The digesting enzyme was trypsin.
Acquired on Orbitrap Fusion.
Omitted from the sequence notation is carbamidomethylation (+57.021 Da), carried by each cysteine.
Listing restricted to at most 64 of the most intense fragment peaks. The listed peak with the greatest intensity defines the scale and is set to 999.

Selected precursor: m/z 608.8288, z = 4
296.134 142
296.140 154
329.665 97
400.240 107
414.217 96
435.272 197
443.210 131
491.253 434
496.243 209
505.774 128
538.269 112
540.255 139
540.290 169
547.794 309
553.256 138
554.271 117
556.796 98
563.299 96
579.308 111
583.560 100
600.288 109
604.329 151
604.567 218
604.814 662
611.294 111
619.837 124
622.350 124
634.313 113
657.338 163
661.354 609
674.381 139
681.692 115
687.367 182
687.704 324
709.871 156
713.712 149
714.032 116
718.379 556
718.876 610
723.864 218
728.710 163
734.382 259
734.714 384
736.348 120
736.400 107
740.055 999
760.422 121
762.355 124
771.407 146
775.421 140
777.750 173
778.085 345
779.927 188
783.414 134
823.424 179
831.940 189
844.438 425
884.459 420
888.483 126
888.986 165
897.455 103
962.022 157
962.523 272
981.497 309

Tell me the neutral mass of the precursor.
The expression (m/z − 1.00728) × 4 evaluates to 2431.286 Da.

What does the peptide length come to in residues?
21 residues long.

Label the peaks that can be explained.
y3 +LFR 435.272; y7 844.438; y8 +H 981.497; y8^2 491.253; y9^2 +I 547.794; y10^2 +N 604.814; y11^2 +L 661.354; y12^2 +N 718.379; y14^2 +NL 831.940; y15^2 +L 888.483; y16^2 +F 962.022; y17^3 +H 687.367; y19^3 +GT 740.055; y20^3 +I 777.750; y20^4 583.560; b6 657.338; b8 +LN 884.459; y12-NH3^2 709.871; y14-NH3^2 823.424; precursor-H2O^4 604.329; precursor-NH3^4 604.567; GTH internal 296.134; y17^3 13C 687.704; y12^2 13C 718.876; y20^3 13C 778.085; y15^2 13C 888.986; y16^2 13C 962.523

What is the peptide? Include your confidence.
TIGTHFLNLNLNIHNSAHLFR
Match probability: 99%